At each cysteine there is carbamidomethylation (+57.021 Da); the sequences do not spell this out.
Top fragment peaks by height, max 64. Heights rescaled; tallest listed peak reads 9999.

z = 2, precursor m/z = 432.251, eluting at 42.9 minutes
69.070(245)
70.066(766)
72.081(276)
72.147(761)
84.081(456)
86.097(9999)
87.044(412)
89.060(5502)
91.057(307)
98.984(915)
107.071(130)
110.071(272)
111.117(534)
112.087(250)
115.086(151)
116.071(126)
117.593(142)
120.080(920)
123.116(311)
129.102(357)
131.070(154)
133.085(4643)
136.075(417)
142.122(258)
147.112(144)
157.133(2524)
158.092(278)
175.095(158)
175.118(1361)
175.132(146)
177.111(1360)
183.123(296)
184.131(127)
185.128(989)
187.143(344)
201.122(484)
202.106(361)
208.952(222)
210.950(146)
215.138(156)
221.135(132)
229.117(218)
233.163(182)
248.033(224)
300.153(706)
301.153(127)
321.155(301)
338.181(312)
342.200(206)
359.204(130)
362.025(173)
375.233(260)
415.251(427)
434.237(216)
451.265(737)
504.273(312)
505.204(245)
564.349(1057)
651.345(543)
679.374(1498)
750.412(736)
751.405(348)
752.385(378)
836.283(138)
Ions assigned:
mz,ion
175.118,y1 +R
338.181,y2 +Y
451.265,y3 +I
564.349,y4 +L
679.374,y5 +D
750.412,y6 +A
185.128,b2 +LA
300.153,b3 +D
158.092,y1-NH3
321.155,y2-NH3
434.237,y3-NH3
157.133,a2
201.122,internal DL-CO
229.117,internal DL
342.200,internal DLI
86.097,Imm-L/I
112.087,Imm-R-NH3
136.075,Imm-Y
Interpretation: LADLIYR, tentative, 50%; LADILYR, tentative, 50%
These differ only by I and L, which have the same mass.

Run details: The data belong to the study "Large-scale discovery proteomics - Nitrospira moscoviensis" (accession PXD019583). organism=Nitrospira moscoviensis. Sample details: run type: fraction series; strain: M-1; genome: NZ_CP011801.1; material: cells; medium: NOB mineral salts medium with nitrite; setting: membrane bioreactor, steady state; extract: soluble protein fraction, high pH reversed-phase fractionated; fraction: high pH fraction 8. Cleaved with trypsin. What were the spectra measured on? Q Exactive.